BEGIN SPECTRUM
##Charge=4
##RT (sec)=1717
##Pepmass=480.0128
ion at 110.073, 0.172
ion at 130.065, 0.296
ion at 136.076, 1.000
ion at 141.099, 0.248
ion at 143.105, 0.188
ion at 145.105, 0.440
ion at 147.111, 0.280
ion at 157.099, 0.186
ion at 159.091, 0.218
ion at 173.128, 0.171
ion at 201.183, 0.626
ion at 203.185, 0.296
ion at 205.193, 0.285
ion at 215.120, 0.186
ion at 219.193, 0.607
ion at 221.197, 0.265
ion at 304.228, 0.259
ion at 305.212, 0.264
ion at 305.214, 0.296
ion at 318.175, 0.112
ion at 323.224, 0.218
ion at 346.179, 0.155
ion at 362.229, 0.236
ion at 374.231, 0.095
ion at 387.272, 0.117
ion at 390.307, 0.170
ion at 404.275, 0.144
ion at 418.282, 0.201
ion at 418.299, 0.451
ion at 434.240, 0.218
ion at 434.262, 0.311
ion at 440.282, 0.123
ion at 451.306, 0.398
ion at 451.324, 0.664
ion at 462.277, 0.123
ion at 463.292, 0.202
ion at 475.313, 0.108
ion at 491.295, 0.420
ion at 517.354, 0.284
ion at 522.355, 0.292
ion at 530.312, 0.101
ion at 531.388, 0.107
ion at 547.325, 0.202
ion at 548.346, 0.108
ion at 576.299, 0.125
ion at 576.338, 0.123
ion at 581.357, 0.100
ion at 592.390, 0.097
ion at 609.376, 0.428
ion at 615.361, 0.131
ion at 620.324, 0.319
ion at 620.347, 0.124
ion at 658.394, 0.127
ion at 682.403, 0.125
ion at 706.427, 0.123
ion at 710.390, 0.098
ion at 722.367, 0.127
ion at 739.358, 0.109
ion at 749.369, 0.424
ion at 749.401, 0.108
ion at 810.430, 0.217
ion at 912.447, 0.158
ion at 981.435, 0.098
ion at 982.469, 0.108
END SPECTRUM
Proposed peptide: [+304.2054]-WEEYSLVPSAK[+304.2054] 99%
Theoretical neutral mass: 1916.0505 Da
Error: -14.8 ppm
Intensity explained: 31%
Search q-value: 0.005
From protein: Enoyl reductase (ER) domain-containing protein (Ahy_B09g095493, A0A444XEA4)
Residues: 445-455
Taxon: Arachis hypogaea
Precursor neutral mass: 1916.022 Da
Peaks accounted for: 136.076 immonium Y, 159.091 immonium W, 305.212 whole tag, 451.324 y1, 463.292 a1, 491.295 b1, 522.355 y2, 576.338 y8-NH3++, 609.376 y3, 620.324 b2, 706.427 y4, 749.369 b3, 912.447 b4

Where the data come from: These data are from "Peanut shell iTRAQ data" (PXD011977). The sample is from Arachis hypogaea. Conditions of this sample: run type: fraction series; material: shell; extract: high-pH reversed-phase peptide fraction; itraq channels: mixed treatment conditions. Digestion of the proteins employed trypsin. MS used: TripleTOF 5600.